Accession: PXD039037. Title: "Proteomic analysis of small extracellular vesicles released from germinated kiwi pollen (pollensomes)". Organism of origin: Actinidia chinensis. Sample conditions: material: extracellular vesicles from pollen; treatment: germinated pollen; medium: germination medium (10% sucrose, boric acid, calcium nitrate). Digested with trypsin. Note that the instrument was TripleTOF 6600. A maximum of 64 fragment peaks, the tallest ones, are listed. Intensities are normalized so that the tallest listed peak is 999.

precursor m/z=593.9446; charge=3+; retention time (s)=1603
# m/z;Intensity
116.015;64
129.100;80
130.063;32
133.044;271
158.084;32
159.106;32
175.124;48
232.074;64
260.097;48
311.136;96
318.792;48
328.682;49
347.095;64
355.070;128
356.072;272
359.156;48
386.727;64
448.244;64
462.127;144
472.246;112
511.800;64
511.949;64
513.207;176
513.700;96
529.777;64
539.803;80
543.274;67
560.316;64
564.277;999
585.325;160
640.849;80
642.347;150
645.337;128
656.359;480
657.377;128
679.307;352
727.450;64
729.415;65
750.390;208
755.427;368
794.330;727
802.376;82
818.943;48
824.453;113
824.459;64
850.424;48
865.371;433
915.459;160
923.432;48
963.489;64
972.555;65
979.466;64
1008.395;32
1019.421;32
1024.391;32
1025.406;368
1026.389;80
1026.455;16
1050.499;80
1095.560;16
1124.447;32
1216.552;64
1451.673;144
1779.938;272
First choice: DDKIIAVC[Carbamidomethyl]ADDPEYR, confident, 99%
PTMs: carbamidomethylation on C8; Matched intensity: 57%; Bond coverage: 9 of 14; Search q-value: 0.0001; Order not fixed by the main ion series: D1-K3, P12-R15
Fragment assignments: 564.277 y4; 679.307 y5 +D; 794.330 y6 +D; 865.371 y7 +A; 1025.406 y8 +C[Carbamidomethyl]; 513.207 y8++; 359.156 b3 +DDK; 472.246 b4 +I; 585.325 b5 +I; 656.359 b6 +A; 328.682 b6++; 755.427 b7 +V; 915.459 b8 +C[Carbamidomethyl]; 1216.552 b11 +ADD; 232.074 internal-C[Carbamidomethyl]A; 462.127 internal-C[Carbamidomethyl]ADD; 133.044 immonium C(cam)